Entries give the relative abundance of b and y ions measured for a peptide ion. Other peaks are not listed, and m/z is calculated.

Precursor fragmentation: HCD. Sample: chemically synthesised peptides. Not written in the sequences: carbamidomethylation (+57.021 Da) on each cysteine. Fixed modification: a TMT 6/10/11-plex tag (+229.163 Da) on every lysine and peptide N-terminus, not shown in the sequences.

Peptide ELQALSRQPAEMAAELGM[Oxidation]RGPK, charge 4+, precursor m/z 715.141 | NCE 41
1452.801 : 3 (b11)
1241.641 : 15 (b21^2)
1155.668 : 3 (b8)
1027.610 : 6 (b7)
1013.035 : 8 (b17^2)
984.525 : 12 (b16^2)
927.983 : 61 (b15^2)
871.509 : 17 (b6)
863.461 : 43 (b14^2)
827.943 : 49 (b13^2)
803.418 : 3 (y13^2)
792.424 : 44 (b12^2)
784.477 : 42 (b5)
726.904 : 81 (b11^2)
703.378 : 2 (y11^2)
686.451 : 1 (y4)
671.393 : 100 (b4)
662.383 : 17 (b10^2)
626.864 : 3 (b9^2)
600.355 : 58 (b3)
578.338 : 22 (b8^2)
530.350 : 72 (y3)
514.309 : 53 (b7^2)
502.300 : 7 (y7^2)
473.328 : 50 (y2)
472.297 : 33 (b2)
376.276 : 37 (y1)
359.213 : 52 (b1)
343.729 : 20 (y4^2)
265.679 : 1 (y3^2)
237.168 : 11 (y2^2)

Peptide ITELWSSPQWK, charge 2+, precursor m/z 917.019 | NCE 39
1490.784 : 9 (y10)
1457.763 : 3 (b10)
1389.736 : 6 (y9)
1271.683 : 7 (b9)
1260.694 : 7 (y8)
1147.610 : 25 (y7)
1046.572 : 16 (b7)
961.530 : 35 (y6)
959.540 : 26 (b6)
874.498 : 28 (y5)
872.508 : 31 (b5)
787.466 : 87 (y4)
690.414 : 6 (y3)
686.429 : 73 (b4)
573.345 : 100 (b3)
562.355 : 55 (y2)
444.302 : 30 (b2)
376.276 : 61 (y1)
343.254 : 56 (b1)

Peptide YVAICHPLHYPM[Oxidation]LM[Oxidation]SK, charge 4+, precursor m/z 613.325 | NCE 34
1183.650 : 2 (b8)
973.513 : 9 (b6)
967.515 : 6 (y6)
920.976 : 3 (b13^2)
870.463 : 2 (y5)
864.434 : 14 (b12^2)
836.454 : 32 (b5)
807.920 : 1 (y11^2)
790.916 : 2 (b11^2)
742.390 : 54 (b10^2)
739.391 : 17 (y10^2)
723.427 : 18 (y4)
690.865 : 2 (y9^2)
676.423 : 31 (b4)
663.331 : 5 (b14^3)
660.858 : 76 (b9^2)
634.322 : 8 (y8^2)
614.320 : 12 (b13^3)
610.343 : 39 (y3)
592.328 : 40 (b8^2)
576.625 : 85 (b12^3)
565.793 : 7 (y7^2)
563.339 : 35 (b3)
538.949 : 2 (y11^3)
535.786 : 5 (b7^2)
527.613 : 15 (b11^3)
495.262 : 18 (b10^3)
492.302 : 11 (b2)
487.260 : 30 (b6^2)
484.261 : 42 (y6^2)
463.308 : 100 (y2)
440.908 : 8 (b9^3)
435.735 : 2 (y5^2)
393.234 : 6 (b1)
376.276 : 49 (y1)
362.217 : 7 (y4^2)
305.675 : 10 (y3^2)

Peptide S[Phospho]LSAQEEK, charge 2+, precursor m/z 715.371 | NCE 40
1033.573 : 14 (y7)
920.489 : 32 (y6)
833.457 : 26 (y5)
796.380 : 2 (b5)
762.419 : 24 (y4)
634.361 : 40 (y3)
505.318 : 60 (y2)
397.169 : 39 (b1)
376.276 : 100 (y1)

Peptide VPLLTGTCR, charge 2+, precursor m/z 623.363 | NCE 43
917.487 : 59 (y8)
820.435 : 6 (y7)
810.529 : 2 (b6)
753.507 : 3 (b5)
707.350 : 13 (y6)
652.460 : 9 (b4)
594.266 : 13 (y5)
539.375 : 27 (b3)
493.219 : 11 (y4)
436.197 : 3 (y3)
426.291 : 8 (b2)
335.150 : 9 (y2)
329.239 : 100 (b1)
175.119 : 40 (y1)

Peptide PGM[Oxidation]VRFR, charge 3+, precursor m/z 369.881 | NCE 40
781.414 : 2 (y6)
724.392 : 2 (y5)
577.357 : 2 (y4)
531.280 : 2 (b3)
393.728 : 11 (b5^2)
391.211 : 3 (y6^2)
384.244 : 90 (b2)
327.223 : 2 (b1)
322.187 : 45 (y2)
289.182 : 15 (y4^2)
239.648 : 3 (y3^2)
175.119 : 100 (y1)